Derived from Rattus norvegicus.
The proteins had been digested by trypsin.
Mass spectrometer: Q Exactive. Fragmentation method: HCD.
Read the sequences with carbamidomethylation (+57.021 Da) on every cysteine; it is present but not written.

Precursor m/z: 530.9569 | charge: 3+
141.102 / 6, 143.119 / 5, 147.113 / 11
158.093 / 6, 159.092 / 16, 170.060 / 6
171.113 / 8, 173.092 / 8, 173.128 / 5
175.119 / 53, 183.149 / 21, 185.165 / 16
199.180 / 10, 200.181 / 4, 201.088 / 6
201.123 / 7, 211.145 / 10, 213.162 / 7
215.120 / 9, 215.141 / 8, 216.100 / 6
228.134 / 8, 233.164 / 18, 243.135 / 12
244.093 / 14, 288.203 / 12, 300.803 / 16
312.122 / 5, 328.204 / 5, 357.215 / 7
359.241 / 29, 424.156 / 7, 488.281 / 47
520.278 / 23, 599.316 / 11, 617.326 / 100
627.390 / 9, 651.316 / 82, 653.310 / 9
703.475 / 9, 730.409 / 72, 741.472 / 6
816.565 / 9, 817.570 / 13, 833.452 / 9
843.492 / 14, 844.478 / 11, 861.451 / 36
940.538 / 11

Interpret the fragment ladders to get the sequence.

Since the precursor at m/z 530.9569 has charge 3+, its neutral mass is 1589.849 Da.

We read the y series from the C-terminus, starting from water plus a proton (19.018):
y1 175.119: +156.101 = R
y2 288.203: +113.084 = L/I
y3 359.241: +71.038 = A
y4 488.281: +129.040 = E
y5 617.326: +129.045 = E
y6 730.409: +113.083 = L/I
y7 843.492: +113.083 = L/I
y8 940.538: +97.046 = P
The gap from the last y ion to the whole peptide (MH+) is 650.32, which corresponds to a stretch that the mass alone does not identify

b series, read from the N-terminus, beginning at a proton (1.007):
b(n) 357.215: +356.208 = a stretch that the mass alone does not identify
b(n) 520.278: +163.063 = Y
b(n) 651.316: +131.038 = M
b(n) 861.451: +210.135 = a gap that may be L/I + P (this step gives no order)

So far the sequence reads <356.208>YMPLLEEALR, with masses in place of the unread parts. Leu and Ile weigh the same, so both are written L.

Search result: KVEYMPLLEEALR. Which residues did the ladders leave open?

The gap of 356.208 is KVE, calculated 356.206.
Peptide mass: 1589.849 Da (calculated).

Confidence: 99%
Fragment matches:
  617.33 y5
  651.32 b5
  730.41 y6
  175.12 y1
  488.28 y4
  861.45 b7
  359.24 y3
  520.28 b4
  843.49 y7
  288.20 y2
  243.14 int(LE)
  940.54 y8
  599.32 y5-H2O
  211.15 b2-NH3
  215.14 int(LE-CO)
  173.09 int(EA-CO)
  357.22 b3
  424.16 int(EYM)
  201.09 int(EA)
  158.09 y1-NH3